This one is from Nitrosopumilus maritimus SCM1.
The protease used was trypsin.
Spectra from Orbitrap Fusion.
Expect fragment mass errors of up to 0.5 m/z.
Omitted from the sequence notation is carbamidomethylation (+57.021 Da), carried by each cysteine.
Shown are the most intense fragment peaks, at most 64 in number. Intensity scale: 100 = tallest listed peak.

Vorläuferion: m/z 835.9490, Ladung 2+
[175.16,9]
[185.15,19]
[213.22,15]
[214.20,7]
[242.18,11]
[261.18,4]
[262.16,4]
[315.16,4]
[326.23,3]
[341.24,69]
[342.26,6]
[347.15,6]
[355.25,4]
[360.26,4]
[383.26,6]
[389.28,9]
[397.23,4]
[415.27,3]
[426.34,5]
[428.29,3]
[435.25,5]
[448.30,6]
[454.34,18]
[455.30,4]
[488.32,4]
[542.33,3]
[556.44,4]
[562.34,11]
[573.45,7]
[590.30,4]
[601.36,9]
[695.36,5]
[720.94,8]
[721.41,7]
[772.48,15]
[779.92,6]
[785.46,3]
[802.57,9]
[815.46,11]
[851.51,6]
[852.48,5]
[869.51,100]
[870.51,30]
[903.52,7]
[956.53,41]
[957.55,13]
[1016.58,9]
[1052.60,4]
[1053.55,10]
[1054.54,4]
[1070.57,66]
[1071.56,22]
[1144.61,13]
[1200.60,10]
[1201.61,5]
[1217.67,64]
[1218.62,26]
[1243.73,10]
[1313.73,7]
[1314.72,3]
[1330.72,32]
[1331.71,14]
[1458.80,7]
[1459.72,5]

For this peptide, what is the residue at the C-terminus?
Arginine [R].

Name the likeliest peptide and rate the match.
VIQLFNSPPLNTGDR
Assignment confidence: very high

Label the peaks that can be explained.
y1: 175.16
y3: 347.15
y4: 448.30
y5: 562.34
y7: 772.48
y8: 869.51
y8++: 435.25
y9: 956.53
y10: 1070.57
y11: 1217.67
y12: 1330.72
y13: 1458.80
b2: 213.22
b3: 341.24
b4: 454.34
b5: 601.36
b7: 802.57
y8-H2O: 851.51
y10-H2O: 1052.60
y10-NH3: 1053.55
y11-NH3: 1200.60
y12-NH3: 1313.73
y13-H2O++: 720.94
b7-NH3: 785.46
a2: 185.15
a4: 426.34
a5: 573.45
b4 M+1: 455.30
y8 M+1: 870.51
y9 M+1: 957.55
y10-NH3 M+1: 1054.54
y10 M+1: 1071.56
y11-NH3 M+1: 1201.61
y11 M+1: 1218.62
y12-NH3 M+1: 1314.72
y12 M+1: 1331.71
y13 M+1: 1459.72